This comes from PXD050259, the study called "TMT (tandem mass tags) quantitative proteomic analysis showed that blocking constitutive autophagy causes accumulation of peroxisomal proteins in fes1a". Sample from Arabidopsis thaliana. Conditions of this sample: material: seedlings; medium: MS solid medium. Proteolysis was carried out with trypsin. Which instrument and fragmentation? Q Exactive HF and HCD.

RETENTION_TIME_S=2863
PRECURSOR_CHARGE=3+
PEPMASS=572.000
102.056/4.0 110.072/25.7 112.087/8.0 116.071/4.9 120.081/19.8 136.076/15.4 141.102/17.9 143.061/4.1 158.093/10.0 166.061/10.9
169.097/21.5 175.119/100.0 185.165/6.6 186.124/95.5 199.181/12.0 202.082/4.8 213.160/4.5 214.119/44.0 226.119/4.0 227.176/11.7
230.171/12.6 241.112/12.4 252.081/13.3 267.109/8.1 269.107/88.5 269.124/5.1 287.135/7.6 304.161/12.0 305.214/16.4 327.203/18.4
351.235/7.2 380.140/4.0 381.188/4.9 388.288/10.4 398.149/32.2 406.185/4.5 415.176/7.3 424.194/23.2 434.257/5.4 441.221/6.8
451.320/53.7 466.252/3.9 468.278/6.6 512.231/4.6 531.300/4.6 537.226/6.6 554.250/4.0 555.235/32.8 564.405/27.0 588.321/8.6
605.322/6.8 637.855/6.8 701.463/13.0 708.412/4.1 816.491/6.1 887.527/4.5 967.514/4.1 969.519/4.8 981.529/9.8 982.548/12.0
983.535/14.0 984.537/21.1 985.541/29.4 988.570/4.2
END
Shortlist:
1. NVLLVNSSADHLK(tmtpro) 99%
PTMs: a TMTpro tag on K13 | Elemental formula: C69[13C]7H129N19[15N]2O23 | Matched intensity: 33% | Bond coverage: 10 of 12 | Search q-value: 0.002 | From protein: Serine/threonine-protein kinase VIK (VIK, Q9XI87) | Position in protein: 290-302 | Taxon: Arabidopsis thaliana | Precursor neutral mass: 1712.978 Da | Stretches of unproven order: N1-V2
Fragment assignments: a2 = 186.124, y1 = 451.320, b2 = 214.119, y2 = 564.405, imm(H) = 110.072, b3 = 327.203, whole tag = 305.214, y3 = 701.463, y8(2+) = 588.321, y3(2+) = 351.235, y9(2+) = 637.855, y4 = 816.491, y7(2+) = 531.300, y5 = 887.527